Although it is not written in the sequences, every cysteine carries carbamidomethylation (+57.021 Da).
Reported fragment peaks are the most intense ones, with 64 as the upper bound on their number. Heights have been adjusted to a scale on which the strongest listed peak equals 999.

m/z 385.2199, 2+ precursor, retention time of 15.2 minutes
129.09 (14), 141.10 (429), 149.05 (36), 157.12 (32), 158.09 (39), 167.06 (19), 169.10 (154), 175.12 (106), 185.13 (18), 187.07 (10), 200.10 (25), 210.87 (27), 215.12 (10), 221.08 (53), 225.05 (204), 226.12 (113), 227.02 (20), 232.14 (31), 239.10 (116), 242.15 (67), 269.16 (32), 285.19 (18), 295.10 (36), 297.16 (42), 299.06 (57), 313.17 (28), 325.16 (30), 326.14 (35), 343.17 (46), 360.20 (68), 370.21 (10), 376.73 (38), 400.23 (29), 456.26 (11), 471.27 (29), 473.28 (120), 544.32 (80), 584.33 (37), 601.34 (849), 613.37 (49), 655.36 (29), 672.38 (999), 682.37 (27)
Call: PAGALQGR
Assignment confidence: almost certain, 99%
Lower-ranked matches: n/a
Elemental formula: C32H56N12O10
Theoretical neutral mass: 768.4242 Da
Error: +1.3 ppm
Intensity explained: 78%
Bond coverage: 7 of 7
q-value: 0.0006
Protein: DUF992 domain-containing protein (BruAb1_0727, Q57E32)
Species: Brucella abortus
Precursor neutral mass: 768.425 Da
Residues whose order the peaks leave open: none
Labelled peaks:
141.10 → a_2
158.09 → y_1-NH3
169.10 → b_2
175.12 → y_1
185.13 → internal AL
200.10 → internal AGA
215.12 → y_2-NH3
226.12 → b_3
232.14 → y_2
242.15 → internal LQ
269.16 → a_4
297.16 → b_4
343.17 → y_3-NH3
360.20 → y_3
370.21 → internal GALQ
456.26 → y_4-NH3
473.28 → y_4
544.32 → y_5
601.34 → y_6
655.36 → y_7-NH3
672.38 → y_7

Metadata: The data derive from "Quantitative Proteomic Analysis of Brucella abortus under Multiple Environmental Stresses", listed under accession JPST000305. The sample was sourced from Brucella abortus. Conditions of this sample: strain: 104-M; material: cells. The digestion used trypsin. Analysis was carried out on Q Exactive.